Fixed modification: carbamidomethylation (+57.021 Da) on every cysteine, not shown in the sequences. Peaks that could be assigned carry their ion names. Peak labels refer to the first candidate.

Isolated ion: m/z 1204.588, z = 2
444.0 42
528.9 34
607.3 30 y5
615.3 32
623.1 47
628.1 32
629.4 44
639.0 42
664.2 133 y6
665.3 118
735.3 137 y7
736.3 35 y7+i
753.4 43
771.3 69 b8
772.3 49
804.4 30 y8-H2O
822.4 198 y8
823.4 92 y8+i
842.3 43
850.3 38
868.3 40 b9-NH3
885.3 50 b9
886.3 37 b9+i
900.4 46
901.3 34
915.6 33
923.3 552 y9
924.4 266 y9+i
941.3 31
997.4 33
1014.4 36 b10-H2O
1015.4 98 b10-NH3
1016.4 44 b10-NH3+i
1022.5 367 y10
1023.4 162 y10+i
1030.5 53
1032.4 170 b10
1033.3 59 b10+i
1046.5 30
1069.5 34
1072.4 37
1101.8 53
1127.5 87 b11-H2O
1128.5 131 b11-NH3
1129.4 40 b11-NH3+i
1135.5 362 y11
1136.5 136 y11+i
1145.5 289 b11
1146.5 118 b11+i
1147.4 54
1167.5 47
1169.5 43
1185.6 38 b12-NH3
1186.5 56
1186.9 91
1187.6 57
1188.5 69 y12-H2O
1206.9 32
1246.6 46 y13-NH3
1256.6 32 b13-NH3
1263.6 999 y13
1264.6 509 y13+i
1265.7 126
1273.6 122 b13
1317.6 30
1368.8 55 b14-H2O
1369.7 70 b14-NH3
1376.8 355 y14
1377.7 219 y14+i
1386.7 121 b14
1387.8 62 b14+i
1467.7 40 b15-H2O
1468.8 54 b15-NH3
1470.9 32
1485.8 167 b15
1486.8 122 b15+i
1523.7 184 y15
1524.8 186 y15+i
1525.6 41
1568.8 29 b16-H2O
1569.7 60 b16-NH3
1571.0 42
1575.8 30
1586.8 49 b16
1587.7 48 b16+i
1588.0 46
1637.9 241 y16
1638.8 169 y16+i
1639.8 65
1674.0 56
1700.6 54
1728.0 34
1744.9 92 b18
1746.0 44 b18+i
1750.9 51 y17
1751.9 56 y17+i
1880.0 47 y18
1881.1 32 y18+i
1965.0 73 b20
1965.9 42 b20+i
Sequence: GGEGVEELNFIGALVTSAGYGPDR
P(correct): 0.99
Elemental formula: C105H162N28O37
Explained intensity: 81%
Bonds covered: 14 of 23
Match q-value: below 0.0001

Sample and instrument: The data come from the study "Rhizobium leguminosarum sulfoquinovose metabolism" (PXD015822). Biological source: Rhizobium cf. leguminosarum. Sample details: material: whole cell lysate; treatment: sulfoquinovose. Proteins were cut into peptides with trypsin. Which instrument and fragmentation? LTQ Orbitrap Elite and CID. Expect fragment mass errors of up to 0.5 m/z.